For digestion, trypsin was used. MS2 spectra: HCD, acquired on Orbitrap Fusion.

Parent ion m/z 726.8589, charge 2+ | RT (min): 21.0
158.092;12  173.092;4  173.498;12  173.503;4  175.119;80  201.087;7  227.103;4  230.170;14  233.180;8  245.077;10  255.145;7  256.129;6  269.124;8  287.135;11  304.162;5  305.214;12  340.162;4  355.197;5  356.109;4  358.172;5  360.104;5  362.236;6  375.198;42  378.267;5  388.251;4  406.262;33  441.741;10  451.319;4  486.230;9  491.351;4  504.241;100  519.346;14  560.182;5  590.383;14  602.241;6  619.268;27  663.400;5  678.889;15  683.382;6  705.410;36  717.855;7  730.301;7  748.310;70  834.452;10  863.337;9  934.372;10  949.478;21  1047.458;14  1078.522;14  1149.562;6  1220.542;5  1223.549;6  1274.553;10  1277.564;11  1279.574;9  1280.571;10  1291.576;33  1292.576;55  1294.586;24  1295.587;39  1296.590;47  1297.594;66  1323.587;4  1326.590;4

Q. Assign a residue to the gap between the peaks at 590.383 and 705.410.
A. The difference is 115.027, which corresponds to aspartate (D), residue mass 115.027.

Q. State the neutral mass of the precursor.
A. Evaluating 2 × (m/z − 1.00728) gives 1451.703 Da.

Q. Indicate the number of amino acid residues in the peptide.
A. A total of 10 residues.

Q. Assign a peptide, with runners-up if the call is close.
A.
1) [TMTpro]-TLADEDEAER [near certain, 99%]

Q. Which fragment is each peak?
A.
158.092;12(y1-NH3)  173.092;4(int(EA-CO))  173.498;12(?)  173.503;4(?)  175.119;80(y1)  201.087;7(int(EA))  227.103;4(?)  230.170;14(?)  233.180;8(?)  245.077;10(int(DE))  255.145;7(?)  256.129;6(?)  269.124;8(?)  287.135;11(y2-NH3)  304.162;5(y2)  305.214;12(tag ion)  340.162;4(?)  355.197;5(?)  356.109;4(?)  358.172;5(y3-NH3)  360.104;5(int(DED))  362.236;6(?)  375.198;42(y3)  378.267;5(a1)  388.251;4(?)  406.262;33(b1)  441.741;10(?)  451.319;4(?)  486.230;9(y4-H2O)  491.351;4(a2)  504.241;100(y4)  519.346;14(b2)  560.182;5(?)  590.383;14(b3)  602.241;6(y5-NH3)  619.268;27(y5)  663.400;5(?)  678.889;15(?)  683.382;6(?)  705.410;36(b4)  717.855;7(parent-H2O^2)  730.301;7(y6-H2O)  748.310;70(y6)  834.452;10(b5)  863.337;9(y7)  934.372;10(y8)  949.478;21(b6)  1047.458;14(y9)  1078.522;14(b7)  1149.562;6(b8)  1220.542;5(?)  1223.549;6(?)  1274.553;10(?)  1277.564;11(?)  1279.574;9(?)  1280.571;10(?)  1291.576;33(?)  1292.576;55(?)  1294.586;24(?)  1295.587;39(?)  1296.590;47(?)  1297.594;66(?)  1323.587;4(?)  1326.590;4(?)

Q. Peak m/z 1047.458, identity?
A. The peak at m/z 1047.458 is y9: the last 9 residues (LADEDEAER), charge 1+.

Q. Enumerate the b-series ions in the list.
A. b1, b2, b3, b4, b5, b6, b7 and b8.

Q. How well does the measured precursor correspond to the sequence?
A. Computed m/z 726.8605, giving -2.2 ppm error.

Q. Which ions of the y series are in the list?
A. y1, y2, y3, y4, y5, y6, y7, y8 and y9.